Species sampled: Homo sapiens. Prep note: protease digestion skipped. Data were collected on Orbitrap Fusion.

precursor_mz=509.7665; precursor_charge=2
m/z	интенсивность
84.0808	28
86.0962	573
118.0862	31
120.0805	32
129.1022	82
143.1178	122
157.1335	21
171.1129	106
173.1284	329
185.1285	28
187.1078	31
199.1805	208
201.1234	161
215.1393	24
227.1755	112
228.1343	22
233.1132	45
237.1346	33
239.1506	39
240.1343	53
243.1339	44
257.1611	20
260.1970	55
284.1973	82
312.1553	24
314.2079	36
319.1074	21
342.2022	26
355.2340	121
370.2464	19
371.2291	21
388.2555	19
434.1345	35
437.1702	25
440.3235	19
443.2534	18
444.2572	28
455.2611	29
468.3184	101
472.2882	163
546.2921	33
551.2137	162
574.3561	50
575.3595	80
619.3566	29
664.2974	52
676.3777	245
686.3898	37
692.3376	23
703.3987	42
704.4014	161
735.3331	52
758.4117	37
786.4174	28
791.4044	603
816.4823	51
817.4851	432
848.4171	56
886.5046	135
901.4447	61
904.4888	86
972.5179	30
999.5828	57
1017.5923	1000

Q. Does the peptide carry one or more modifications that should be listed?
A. Yes. Mods: oxidation on M8.

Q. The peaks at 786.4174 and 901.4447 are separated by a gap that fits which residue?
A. The residue matching the gap of 115.0273 is aspartate (D), residue mass 115.0269.

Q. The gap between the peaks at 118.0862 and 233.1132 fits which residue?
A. The match is aspartate (D): gap 115.0270, residue mass 115.0269.

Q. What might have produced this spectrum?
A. AVLAINGM[+15.9949]DV [confident]

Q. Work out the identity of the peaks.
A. 86.10 (imm L/I), 118.09 (y1), 143.12 (a2), 171.11 (b2), 233.11 (y2), 284.20 (b3), 319.11 (internal-NGM[+15.9949]), 355.23 (b4), 434.13 (internal-NGM[+15.9949]D), 437.17 (y4), 440.32 (a5), 468.32 (b5), 551.21 (y5), 664.30 (y6), 735.33 (y7), 786.42 (b8), 848.42 (y8), 901.44 (b9)
Probably co-isolated: SLLESVQKL [z=2] - 201.12 (b2), 260.20 (y2), 314.21 (b3), 388.26 (y3), 443.25 (b4), 574.36 (y5), 703.40 (y6), 816.48 (y7)